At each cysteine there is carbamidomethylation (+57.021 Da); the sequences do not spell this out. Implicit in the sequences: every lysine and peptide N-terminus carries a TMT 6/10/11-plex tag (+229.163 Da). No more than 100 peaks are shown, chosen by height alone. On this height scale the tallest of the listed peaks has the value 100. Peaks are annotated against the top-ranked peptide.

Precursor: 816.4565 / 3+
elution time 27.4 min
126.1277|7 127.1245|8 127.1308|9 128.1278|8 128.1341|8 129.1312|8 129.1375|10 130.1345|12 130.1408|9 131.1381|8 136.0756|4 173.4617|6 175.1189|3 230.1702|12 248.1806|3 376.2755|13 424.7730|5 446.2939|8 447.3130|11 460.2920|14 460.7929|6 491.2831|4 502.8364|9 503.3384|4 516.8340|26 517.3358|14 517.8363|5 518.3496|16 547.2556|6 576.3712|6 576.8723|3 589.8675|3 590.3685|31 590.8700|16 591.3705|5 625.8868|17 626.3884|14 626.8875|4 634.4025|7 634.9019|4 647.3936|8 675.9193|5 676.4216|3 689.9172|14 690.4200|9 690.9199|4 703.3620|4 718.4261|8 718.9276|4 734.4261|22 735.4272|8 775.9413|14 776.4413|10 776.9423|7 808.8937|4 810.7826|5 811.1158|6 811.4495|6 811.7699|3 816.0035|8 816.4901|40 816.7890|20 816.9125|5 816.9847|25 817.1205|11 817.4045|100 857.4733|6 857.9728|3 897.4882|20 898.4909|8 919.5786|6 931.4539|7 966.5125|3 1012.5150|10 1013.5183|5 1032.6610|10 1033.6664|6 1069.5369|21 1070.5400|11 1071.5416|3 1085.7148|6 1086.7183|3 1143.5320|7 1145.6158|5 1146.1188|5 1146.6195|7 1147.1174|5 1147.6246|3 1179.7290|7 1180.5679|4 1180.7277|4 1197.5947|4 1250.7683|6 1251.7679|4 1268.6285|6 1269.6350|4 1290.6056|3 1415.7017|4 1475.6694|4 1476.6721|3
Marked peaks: y1 +K at 376.2755 | y2 +A at 447.3130 | y3 +A at 518.3496 | y4 +E at 647.3936 | y5 +S at 734.4261 | y6 +Y at 897.4882 | y7 +N(deam) at 1012.5150 | y8 +G at 1069.5369 | y9 +Q at 1197.5947 | y10 +A at 1268.6285 | y11 +F at 1415.7017 | b3^2 +KFN at 424.7730 | b4 +A at 919.5786 | b4^2 at 460.2920 | b5 +L at 1032.6610 | b5^2 at 516.8340 | b6 +F at 1179.7290 | b6^2 at 590.3685 | b7 +A at 1250.7683 | b7^2 at 625.8868 | b8^2 +Q at 689.9172 | b9^2 +G at 718.4261 | b10^2 +N(deam) at 775.9413 | b11^2 +Y at 857.4733 | y9-NH3 at 1180.5679 | p-NH3^3 at 810.7826 | imm(Y) at 136.0756 | whole tag at 230.1702 | reporter at 126.1277 | reporter at 127.1245 | reporter at 127.1308 | reporter at 128.1278 | reporter at 128.1341 | reporter at 129.1312 | reporter at 129.1375 | reporter at 130.1345 | reporter at 130.1408 | reporter at 131.1381 | b4^2 M+1 at 460.7929 | b5^2 M+1 at 517.3358 | b5^2 M+2 at 517.8363 | b6^2 M+1 at 590.8700 | b6^2 M+2 at 591.3705 | b7^2 M+1 at 626.3884 | b7^2 M+2 at 626.8875 | b8^2 M+1 at 690.4200 | b8^2 M+2 at 690.9199 | b9^2 M+1 at 718.9276 | y5 M+1 at 735.4272 | b10^2 M+1 at 776.4413 | b10^2 M+2 at 776.9423 | p-NH3^3 M+1 at 811.1158 | p-NH3^3 M+2 at 811.4495 | b11^2 M+1 at 857.9728 | y6 M+1 at 898.4909 | y7 M+1 at 1013.5183 | b5 M+1 at 1033.6664 | y8 M+1 at 1070.5400 | y8 M+2 at 1071.5416 | b6 M+1 at 1180.7277 | b7 M+1 at 1251.7679 | y10 M+1 at 1269.6350
Call: KFNALFAQGN(deam)YSEAAK
Confidence: 99%
PTMs: deamidation on N10
Calculated mass: 2446.3465 Da
Intensity explained: 62%
Taxon: Homo sapiens
Neutral mass: 2446.348 Da

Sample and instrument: Derived from Homo sapiens. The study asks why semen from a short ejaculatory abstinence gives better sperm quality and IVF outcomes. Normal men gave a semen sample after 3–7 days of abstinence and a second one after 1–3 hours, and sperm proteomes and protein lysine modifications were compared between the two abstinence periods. Experimental condition: material: sperm from semen; clinical group: normal. Digest: trypsin. Peptides were fragmented with HCD and the spectra were recorded on Orbitrap Fusion.